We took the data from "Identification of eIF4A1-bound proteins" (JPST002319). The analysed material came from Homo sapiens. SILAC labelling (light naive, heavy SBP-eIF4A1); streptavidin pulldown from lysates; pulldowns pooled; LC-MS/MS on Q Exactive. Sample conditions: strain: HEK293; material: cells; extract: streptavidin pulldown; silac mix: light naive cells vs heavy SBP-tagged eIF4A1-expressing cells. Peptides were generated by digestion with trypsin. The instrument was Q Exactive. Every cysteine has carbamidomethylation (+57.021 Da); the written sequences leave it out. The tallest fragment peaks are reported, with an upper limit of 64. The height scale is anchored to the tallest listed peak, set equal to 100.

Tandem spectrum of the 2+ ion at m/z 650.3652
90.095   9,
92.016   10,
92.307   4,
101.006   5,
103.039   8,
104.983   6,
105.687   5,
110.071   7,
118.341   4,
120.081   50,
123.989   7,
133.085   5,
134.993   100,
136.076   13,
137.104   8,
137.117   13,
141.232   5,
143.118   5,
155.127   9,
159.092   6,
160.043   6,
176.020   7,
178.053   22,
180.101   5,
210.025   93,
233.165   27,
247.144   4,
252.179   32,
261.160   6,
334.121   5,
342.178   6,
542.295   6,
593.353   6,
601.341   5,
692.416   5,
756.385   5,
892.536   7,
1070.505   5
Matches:
* FLM[+15.9949]SLVNQVPK[+8.0142]: 99%
Modified residues: oxidation on M3 and a heavy SILAC label on K11 | Elemental formula: C53[13C]6H98N12[15N]2O16S | From protein: Eukaryotic translation initiation factor 3 subunit F (EIF3F, O00303) | Position in protein: 307-317 | Protein's organism: Homo sapiens | Precursor neutral mass: 1298.716 Da
Identified fragments: {"120.081": "Imm-F", "137.117": "y1-H2O", "155.127": "y1", "233.165": "a2", "252.179": "y2", "261.160": "b2", "342.178": "int VNQ", "593.353": "y5", "692.416": "y6", "892.536": "y8"}